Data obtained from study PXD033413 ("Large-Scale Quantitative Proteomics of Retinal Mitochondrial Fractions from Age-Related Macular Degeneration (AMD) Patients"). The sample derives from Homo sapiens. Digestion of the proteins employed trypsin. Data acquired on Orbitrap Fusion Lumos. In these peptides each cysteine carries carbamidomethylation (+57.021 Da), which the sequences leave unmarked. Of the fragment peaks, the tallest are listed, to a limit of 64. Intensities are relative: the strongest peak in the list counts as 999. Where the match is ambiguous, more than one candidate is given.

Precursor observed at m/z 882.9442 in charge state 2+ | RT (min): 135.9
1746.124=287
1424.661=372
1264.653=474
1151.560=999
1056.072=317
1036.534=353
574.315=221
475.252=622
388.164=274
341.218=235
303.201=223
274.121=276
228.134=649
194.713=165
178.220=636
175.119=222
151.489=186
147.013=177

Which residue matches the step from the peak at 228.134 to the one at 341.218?
gap=113.084; residue=leucine or isoleucine (L/I); residue mass=113.084

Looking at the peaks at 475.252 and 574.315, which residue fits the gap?
For a gap of 99.063, the match is valine (V), with residue mass 99.068.

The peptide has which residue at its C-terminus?
Lysine, symbol K.

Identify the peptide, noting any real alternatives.
GGILCIDSFDIVGDGVK
Match probability: 99%

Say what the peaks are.
* 1151.56 = y11
* 228.13 = b3
* 475.25 = y5
* 1264.65 = y12
* 1424.66 = y13
* 1036.53 = y10
* 274.12 = internal LC
* 341.22 = b4
* 303.20 = y3
* 574.32 = y6

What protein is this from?
BBSome complex member BBS7 (BBS7, Q8IWZ6), residues 239 to 255.